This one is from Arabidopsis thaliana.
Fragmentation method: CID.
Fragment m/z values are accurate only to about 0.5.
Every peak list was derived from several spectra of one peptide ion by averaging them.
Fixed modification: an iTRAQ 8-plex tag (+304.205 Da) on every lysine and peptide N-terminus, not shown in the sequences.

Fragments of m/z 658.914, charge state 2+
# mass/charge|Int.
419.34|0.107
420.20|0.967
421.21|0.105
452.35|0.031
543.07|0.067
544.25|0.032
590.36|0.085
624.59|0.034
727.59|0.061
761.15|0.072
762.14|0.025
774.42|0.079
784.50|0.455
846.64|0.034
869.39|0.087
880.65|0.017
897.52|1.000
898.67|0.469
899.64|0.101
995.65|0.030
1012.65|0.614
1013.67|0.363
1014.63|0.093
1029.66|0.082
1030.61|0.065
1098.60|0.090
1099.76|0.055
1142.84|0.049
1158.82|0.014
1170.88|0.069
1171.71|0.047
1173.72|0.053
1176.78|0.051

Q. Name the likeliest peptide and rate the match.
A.
1. DIGLAAAILR (very strong)

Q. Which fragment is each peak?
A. 420.20 -> b1, 421.21 -> b1 M+1, 590.36 -> b3, 727.59 -> y7, 774.42 -> b5, 784.50 -> y8, 880.65 -> y9-NH3, 897.52 -> y9, 898.67 -> y9 M+1, 1029.66 -> b8, 1030.61 -> b8 M+1, 1142.84 -> b9

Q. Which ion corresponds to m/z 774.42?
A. m/z: 774.42 | Ion: b5 | Description: the first 5 residues (DIGLA), charge 1+

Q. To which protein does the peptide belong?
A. Peroxidase 12 (PER12, Q96520), residues 71 to 80.